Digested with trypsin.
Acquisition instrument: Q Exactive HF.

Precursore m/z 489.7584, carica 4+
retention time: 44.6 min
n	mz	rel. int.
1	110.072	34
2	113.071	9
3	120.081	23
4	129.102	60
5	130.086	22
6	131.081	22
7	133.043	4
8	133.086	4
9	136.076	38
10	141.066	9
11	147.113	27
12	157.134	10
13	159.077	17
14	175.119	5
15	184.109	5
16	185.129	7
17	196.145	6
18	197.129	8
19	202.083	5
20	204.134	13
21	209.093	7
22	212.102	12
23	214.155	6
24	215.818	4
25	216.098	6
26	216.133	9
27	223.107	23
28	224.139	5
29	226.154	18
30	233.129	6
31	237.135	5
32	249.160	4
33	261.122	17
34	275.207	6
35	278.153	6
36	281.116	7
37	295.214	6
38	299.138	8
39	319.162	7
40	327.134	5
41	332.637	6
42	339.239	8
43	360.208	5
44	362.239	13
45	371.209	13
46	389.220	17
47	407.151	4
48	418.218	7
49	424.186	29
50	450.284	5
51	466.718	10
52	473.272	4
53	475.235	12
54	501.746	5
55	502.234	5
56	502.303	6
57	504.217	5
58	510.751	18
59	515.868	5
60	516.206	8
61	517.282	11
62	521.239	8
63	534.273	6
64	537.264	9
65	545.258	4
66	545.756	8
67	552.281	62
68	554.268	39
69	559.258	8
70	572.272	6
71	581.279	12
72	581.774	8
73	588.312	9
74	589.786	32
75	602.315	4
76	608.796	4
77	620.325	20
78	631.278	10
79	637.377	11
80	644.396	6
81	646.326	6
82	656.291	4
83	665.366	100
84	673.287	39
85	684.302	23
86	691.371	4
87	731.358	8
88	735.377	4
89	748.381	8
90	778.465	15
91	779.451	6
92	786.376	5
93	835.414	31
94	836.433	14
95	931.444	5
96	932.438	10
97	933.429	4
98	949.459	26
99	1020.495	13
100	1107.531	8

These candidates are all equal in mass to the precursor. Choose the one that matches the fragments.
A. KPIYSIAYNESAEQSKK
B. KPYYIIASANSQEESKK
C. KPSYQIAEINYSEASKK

Option B. b and y ions matched in the spectrum: 8 for A, 18 for B and 5 for C.

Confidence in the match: very high
Peak identities:
y1	147.113
y2	275.207
y3	362.239
y5	620.325
y6	748.381
y7	835.414
y8	949.459
y8(2+)	475.235
y9	1020.495
y9(2+)	510.751
y10	1107.531
y10(2+)	554.268
y11(2+)	589.786
y12(2+)	646.326
b2	226.154
b3	389.220
b4	552.281
b5	665.366
y1-H2O	129.102
y1-NH3	130.086
y4-H2O	473.272
y5-H2O	602.315
y6-NH3	731.358
y8-H2O	931.444
y8-NH3	932.438
y8-NH3(2+)	466.718
y9-H2O(2+)	501.746
y9-NH3(2+)	502.234
y10-H2O(2+)	545.258
y10-NH3(2+)	545.756
y11-NH3(2+)	581.279
b3-H2O	371.209
b4-H2O	534.273
int. AS-CO	131.081
int. AS-H2O	141.066
int. IA-CO	157.134
int. AS	159.077
int. IA	185.129
int. NS	202.083
int. SQ	216.098
int. SK	216.133
int. PY-CO	233.129
int. PY	261.122
int. YY-CO	299.138
int. YY	327.134
int. PYY	424.186
imm. Y	136.076